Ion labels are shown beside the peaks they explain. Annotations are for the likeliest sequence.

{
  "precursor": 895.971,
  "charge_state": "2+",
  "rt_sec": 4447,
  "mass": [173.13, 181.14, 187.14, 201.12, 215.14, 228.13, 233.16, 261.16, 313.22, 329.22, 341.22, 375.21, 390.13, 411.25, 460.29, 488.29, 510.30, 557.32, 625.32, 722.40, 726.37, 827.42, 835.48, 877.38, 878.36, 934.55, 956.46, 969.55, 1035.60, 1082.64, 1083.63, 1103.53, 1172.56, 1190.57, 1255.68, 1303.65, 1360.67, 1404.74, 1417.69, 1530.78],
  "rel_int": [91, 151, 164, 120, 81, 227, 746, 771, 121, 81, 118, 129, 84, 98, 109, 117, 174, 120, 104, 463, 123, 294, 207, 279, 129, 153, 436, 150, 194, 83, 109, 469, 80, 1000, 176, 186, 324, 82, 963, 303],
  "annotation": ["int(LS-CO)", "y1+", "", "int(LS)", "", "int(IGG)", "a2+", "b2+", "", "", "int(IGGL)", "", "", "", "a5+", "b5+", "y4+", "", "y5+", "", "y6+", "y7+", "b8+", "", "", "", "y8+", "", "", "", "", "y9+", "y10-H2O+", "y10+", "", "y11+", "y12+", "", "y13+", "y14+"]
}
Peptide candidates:
- LFIGGLSFETTDESLR[Label:13C(6)] (firm, 99%)
Mods: a heavy SILAC label on R16; Monoisotopic mass: 1789.9194 Da; Intensity explained: 73%; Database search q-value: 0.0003; Neutral mass: 1789.927 Da; Residues the ladder does not order: L1-F2, E13-L15

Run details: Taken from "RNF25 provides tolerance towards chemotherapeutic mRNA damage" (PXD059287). Taxon: Homo sapiens. The digesting enzyme was trypsin. Spectra were recorded on Q Exactive Plus using HCD fragmentation.